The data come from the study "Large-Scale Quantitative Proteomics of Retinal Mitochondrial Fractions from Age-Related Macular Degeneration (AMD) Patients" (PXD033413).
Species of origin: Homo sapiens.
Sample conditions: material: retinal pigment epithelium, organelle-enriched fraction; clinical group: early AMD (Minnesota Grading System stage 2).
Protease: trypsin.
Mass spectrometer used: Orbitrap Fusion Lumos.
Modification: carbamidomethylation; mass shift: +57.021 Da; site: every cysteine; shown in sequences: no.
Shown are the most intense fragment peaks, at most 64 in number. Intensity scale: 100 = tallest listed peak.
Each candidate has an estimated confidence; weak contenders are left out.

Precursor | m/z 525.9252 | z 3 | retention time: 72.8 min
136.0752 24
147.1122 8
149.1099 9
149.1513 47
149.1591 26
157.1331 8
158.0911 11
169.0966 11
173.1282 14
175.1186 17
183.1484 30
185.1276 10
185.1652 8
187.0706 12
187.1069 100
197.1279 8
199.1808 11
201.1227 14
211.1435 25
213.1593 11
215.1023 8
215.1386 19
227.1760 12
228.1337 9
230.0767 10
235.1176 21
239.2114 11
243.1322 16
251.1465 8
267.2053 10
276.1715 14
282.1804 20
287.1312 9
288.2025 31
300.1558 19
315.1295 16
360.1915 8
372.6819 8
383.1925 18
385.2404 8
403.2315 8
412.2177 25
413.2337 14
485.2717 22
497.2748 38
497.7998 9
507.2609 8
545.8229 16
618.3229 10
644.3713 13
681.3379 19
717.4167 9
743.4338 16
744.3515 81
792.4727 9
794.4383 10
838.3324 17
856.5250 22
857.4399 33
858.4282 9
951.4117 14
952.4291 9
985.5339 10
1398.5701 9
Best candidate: DVDNFKLPEDDLR
Estimated probability: 99%
Chemical formula: C68H106N18O25; Explained intensity: 29%; Cleavages seen: 7 of 12; From protein: Matrix metalloproteinase-15 (MMP15, P51511); Protein positions: 285-297; Organism: Homo sapiens; Stretches of unproven order: D1-V2, D3-F5, P8-D10
Fragment ions:
175.1186: y1
288.2025: y2
403.2315: y3
744.3515: y6
372.6819: y6++
857.4399: y7
985.5339: y8
681.3379: y11++
215.1023: b2
158.0911: y1-NH3
187.1069: a2